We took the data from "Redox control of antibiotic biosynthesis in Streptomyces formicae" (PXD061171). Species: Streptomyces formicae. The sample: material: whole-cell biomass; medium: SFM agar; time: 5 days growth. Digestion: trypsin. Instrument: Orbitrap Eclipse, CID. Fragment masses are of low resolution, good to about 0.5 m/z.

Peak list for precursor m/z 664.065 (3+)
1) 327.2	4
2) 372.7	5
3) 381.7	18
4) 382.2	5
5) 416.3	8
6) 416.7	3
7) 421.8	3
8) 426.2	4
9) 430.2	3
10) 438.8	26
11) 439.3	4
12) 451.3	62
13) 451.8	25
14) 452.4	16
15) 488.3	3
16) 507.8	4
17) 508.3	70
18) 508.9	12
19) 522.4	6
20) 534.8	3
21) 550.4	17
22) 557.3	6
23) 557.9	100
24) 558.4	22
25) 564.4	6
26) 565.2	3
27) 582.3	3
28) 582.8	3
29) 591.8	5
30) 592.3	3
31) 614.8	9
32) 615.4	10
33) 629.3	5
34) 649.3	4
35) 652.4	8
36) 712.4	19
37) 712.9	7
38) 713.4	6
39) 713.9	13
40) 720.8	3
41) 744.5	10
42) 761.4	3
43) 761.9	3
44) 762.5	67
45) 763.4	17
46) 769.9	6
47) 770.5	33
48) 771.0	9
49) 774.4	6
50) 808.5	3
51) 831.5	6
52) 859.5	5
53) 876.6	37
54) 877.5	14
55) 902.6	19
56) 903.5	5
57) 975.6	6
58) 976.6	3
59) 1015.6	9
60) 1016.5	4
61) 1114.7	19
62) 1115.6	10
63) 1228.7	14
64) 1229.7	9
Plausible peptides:
1) [TMTpro]-AN[Deamidated]GILGALVNPDVK[TMTpro], probability 0.90
PTMs: a TMTpro tag on the N-terminus, deamidation on N2 and a TMTpro tag on K14
Calculated mass: 1989.1756 Da
Intensity explained: 75%
Backbone bonds with an ion: 8 of 13
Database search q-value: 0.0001
Source protein: Aldehyde dehydrogenase, PaaZ (KY5_4116c, A0A291QCD0)
Taxon: Streptomyces formicae
Precursor neutral mass: 1989.173 Da
Residues the ladder does not order: A1-L5, P11-D12
Annotated peaks: 381.7 y4^2, 416.3 b6^2, 438.8 y5^2, 451.3 y1, 451.8 b7^2, 488.3 y6^2, 508.3 b8^2, 550.4 y2, 557.9 b9^2, 615.4 b10^2, 720.8 b12^2, 744.5 y4-H2O, 761.4 b13-H2O^2, 762.5 y4, 763.4 y4 isotope, 770.5 b13^2, 774.4 b5, 831.5 b6, 859.5 y5-NH3, 876.6 y5, 877.5 y5 isotope, 902.6 b7, 903.5 b7 isotope, 975.6 y6, 976.6 y6 isotope, 1015.6 b8, 1016.5 b8 isotope, 1114.7 b9, 1115.6 b9 isotope, 1228.7 b10, 1229.7 b10 isotope